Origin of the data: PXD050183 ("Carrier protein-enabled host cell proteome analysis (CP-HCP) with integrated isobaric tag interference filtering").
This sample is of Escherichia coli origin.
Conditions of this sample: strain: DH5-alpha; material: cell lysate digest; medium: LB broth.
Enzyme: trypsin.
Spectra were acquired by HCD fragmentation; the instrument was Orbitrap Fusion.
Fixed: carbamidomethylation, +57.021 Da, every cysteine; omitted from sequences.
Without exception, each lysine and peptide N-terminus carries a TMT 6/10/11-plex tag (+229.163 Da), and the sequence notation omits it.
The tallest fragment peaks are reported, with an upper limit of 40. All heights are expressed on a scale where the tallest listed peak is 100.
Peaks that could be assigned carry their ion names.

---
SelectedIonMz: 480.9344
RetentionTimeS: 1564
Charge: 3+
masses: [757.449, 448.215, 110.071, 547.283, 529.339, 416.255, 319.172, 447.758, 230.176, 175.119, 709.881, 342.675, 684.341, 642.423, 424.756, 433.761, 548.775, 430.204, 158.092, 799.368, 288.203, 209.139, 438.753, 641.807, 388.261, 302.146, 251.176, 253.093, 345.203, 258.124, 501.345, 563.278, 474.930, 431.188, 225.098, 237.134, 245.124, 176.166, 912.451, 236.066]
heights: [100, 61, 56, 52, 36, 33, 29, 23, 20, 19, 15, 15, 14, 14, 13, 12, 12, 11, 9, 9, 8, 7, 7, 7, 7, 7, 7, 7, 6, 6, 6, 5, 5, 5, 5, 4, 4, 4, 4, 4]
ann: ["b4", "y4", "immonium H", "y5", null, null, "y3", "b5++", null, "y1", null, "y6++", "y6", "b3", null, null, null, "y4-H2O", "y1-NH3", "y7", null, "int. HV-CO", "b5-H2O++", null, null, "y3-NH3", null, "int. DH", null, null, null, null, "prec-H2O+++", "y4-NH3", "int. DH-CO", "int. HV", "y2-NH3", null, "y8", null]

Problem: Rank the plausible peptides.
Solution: WILDHVEGSR (confident, 99%)

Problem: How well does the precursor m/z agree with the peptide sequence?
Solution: The expected m/z is 480.9314, making the error +6.2 ppm.

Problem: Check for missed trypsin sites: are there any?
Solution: No missed cleavages.